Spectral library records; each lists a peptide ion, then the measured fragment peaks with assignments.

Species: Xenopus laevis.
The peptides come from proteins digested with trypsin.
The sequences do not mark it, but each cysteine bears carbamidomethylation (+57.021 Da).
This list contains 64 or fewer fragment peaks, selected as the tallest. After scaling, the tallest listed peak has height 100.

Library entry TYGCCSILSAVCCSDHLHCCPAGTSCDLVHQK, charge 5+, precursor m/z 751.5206
237.123;100 <a2>
412.233;42 <y3>
86.098;25 <L/I immonium>
258.145;21 <y2-NH3>
133.041;20 <C(cam) immonium>
266.126;17 <int(HQ)>
1312.638;15 <y12>
110.071;15 <H immonium>
275.174;13 <y2>
1144.570;12
218.060;11 <int(GC)>
343.148;11 <int(CSI-H2O)>
178.064;11
2800.244;11
1230.400;11
265.121;10 <b2>
257.161;10 <y2-H2O>
1312.668;10
511.305;10 <y4>
2641.146;10 <y22>
321.071;10 <int(CC)>
254.148;9
624.390;9 <y5>
910.337;9
136.075;8 <Y immonium>
824.324;8 <b7-H2O>
361.156;8 <int(CSI)>
1144.525;8 <y10>
2542.073;8 <y21>
986.493;7
910.354;7
248.071;7 <int(CS)>
356.101;7
183.114;7 <int(SI-H2O)>
201.121;7 <int(SI)>
230.061;7 <int(CS-H2O)>
842.341;6 <b7>
711.240;6 <b6-H2O>
173.128;6 <int(SI-CO)>
287.082;6
739.426;6 <y6>
689.259;6
193.098;6
986.460;6 <y8>
192.105;6
1070.395;5
773.285;5
1312.570;5 <y22-NH3^2>
240.134;5
201.033;5
2712.193;5 <y23>
1144.489;5
260.107;5 <int(VC)>
620.222;5
1042.367;5
408.104;5 <int(CCS)>
2913.277;5
899.443;5 <y7>
729.218;4 <b6>
2382.019;4 <y20>
1399.518;4
511.285;4
381.129;4 <int(YGC)>
1312.617;4
Match confidence: very high, 99%

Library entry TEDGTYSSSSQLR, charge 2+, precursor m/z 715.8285
927.451;100 <y8>
677.358;70 <y6>
203.104;60 <a2>
1085.537;51 <y10>
764.367;50
231.102;50 <b2>
1200.535;50 <y11>
175.117;45 <y1>
765.409;45
764.397;41 <y7>
764.428;26
349.112;25
590.340;25 <y5>
1201.570;25
503.282;22 <y4>
486.180;21 <b5-H2O>
284.092;20
136.071;20
232.090;20
1086.451;20
157.095;16
230.118;16
345.147;16
367.133;16
450.162;16
472.243;15
489.270;15
909.421;15 <y8-H2O>
419.165;15
443.141;15
928.409;15
1183.492;15 <y11-NH3>
1201.499;15
1333.566;15
595.330;11
916.468;11
1029.523;10
810.346;10
868.401;10
895.333;10
1028.392;10
1028.557;10
Match confidence: very high, 99%

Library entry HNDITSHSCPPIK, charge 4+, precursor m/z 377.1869
367.133;100 <b3>
349.126;52 <b3-H2O>
384.166;52
110.072;48 <H immonium>
252.110;43 <b2>
454.307;39 <y4>
86.098;31 <L/I immonium>
452.227;27 <a4>
701.346;25 <y6>
1026.519;24 <y9>
838.427;19 <y7>
454.286;18
183.150;16
84.084;16 <K-NH3 immonium>
701.385;15
367.154;15
357.244;14 <y3>
207.093;13 <int(SH-H2O)>
480.214;13 <b4>
305.139;12
225.102;12 <int(SH)>
579.243;12
925.466;12 <y8>
302.202;11
385.133;11 <int(HSC)>
350.104;10 <b3-NH3>
235.081;9 <b2-NH3>
130.082;9 <y1-NH3>
573.229;9
147.114;9 <y1>
366.155;9
614.349;8 <y5>
246.095;8
252.093;8
276.116;8
555.195;8
1027.489;8
129.106;8 <y1-H2O>
413.177;8 <int(TSHS)>
623.246;7
207.081;7
260.199;7 <y2>
357.266;7
545.206;7
903.476;7
225.089;6
838.463;6
234.095;6 <b2-H2O>
472.156;6 <int(SHSC)>
573.184;6
315.207;6
308.130;6
411.204;6 <y7-NH3^2>
410.718;5 <y7-H2O^2>
302.176;5 <int(ITS)>
280.200;5
541.305;5
130.093;5
248.072;5 <int(SC)>
454.161;5
138.066;5
224.119;5 <a2>
236.093;5
395.186;5
Match confidence: very high, 99%